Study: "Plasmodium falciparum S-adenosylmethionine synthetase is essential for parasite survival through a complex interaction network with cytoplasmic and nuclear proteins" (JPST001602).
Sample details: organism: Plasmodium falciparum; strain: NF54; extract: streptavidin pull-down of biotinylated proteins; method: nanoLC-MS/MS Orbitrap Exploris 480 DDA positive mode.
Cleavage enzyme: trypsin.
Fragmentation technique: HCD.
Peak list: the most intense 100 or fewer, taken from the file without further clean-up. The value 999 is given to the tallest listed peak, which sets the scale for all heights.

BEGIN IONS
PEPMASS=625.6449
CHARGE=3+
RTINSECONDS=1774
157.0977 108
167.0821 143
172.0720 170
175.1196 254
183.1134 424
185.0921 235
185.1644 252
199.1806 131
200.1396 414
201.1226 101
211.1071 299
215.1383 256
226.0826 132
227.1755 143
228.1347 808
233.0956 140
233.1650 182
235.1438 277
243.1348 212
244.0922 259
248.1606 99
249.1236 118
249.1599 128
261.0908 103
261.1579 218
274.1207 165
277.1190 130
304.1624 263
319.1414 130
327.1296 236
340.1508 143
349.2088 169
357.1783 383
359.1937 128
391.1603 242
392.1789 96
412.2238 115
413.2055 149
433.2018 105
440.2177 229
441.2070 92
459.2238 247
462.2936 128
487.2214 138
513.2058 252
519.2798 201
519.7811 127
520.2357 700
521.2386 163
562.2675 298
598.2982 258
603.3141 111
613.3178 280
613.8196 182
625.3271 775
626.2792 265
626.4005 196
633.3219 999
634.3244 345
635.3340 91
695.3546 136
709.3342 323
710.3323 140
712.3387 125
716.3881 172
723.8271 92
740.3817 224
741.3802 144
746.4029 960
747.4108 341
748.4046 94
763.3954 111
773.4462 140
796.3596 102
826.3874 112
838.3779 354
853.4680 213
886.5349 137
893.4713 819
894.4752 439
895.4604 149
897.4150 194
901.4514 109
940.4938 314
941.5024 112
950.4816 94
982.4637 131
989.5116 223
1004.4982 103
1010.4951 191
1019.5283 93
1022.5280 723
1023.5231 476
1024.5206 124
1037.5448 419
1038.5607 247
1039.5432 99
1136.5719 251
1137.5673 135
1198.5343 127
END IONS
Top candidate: KTTAC(cam)FEPSLDYITTK
Confidence in the match: 0.90
Lower-ranked matches: none close
Calculated monoisotopic mass: 1873.9132 Da | Error: -0.2 ppm | Intensity explained: 14% | Bond coverage: 9 of 15 | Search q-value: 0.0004 | Order not shown by the fragments: K1-C5, D11-Y12, T15-K16
Assigned peaks:
1037.54 y9
838.38 b7
709.33 b6
940.49 y8
562.27 b5
740.38 y6
853.47 y7
519.28 y9^2+
349.21 y3
741.38 y6 M+1
710.33 b6 M+1
462.29 y4
519.78 y9^2+ M+1
941.50 y8 M+1
157.10 b3-18^2+
248.16 y2
Looks chimeric with: GNFLFTSESVNEGHPDK/3 at m/z 626.63, with b2 172.07, b3 319.14, y3 359.19, y7 796.36, y9 982.46, y11 1198.53